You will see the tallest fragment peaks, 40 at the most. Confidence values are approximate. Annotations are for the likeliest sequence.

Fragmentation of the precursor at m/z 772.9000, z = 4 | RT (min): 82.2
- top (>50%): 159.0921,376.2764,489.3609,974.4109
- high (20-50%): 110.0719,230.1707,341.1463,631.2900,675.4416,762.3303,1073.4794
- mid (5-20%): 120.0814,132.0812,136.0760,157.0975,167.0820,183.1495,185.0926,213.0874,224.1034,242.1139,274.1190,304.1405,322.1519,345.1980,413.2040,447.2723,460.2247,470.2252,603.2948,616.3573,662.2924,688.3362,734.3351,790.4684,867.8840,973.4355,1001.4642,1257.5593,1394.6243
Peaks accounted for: 376.2764 [y1]; 489.3609 [y2]; 675.4416 [y3]; 790.4684 [y4]; 345.1980 [b1]; 460.2247 [b2]; 631.2900 [b4]; 762.3303 [b5]; 974.4109 [b7]; 1073.4794 [b8]; 1257.5593 [b10]; 1394.6243 [b11]; 867.8840 [b14^2]; 1001.4642 [b17^2]; 603.2948 [a4]; 734.3351 [a5]; 157.0975 [int PS-CO]; 167.0820 [int PS-H2O]; 185.0926 [int PS]; 213.0874 [int PD]; 224.1034 [int GPS-H2O]; 242.1139 [int GPS]; 304.1405 [int PSH-H2O]; 322.1519 [int PSH]; 341.1463 [int PQD]; 413.2040 [int PSLD]; 662.2924 [int PSHPQD]; 110.0719 [immonium H]; 159.0921 [immonium W]; 230.1707 [tag ion]
Match: [TMT6plex]-DDGNMPDVPSHPQDPLGPSLDWLK[TMT6plex]
Conf.: very likely
Could also be: none found
Modified residues: a TMT 6/10/11-plex tag on the N-terminus and a TMT 6/10/11-plex tag on K24; Molecular formula: C131[13C]8H212N32[15N]2O43S; Theoretical neutral mass: 3087.5377 Da; Bond coverage: 14 of 23; Protein's organism: Mus musculus; Precursor neutral mass: 3087.571 Da; Order taken from the database: G3-N4, P6-D7, P9-S10, P12-D14, P15-G17, P18-L20

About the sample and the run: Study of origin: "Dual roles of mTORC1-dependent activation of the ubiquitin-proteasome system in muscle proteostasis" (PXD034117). Source species: Mus musculus. Recorded for this sample: material: skeletal muscle. Digestion of the proteins employed trypsin. What were the spectra measured on? Q Exactive HF.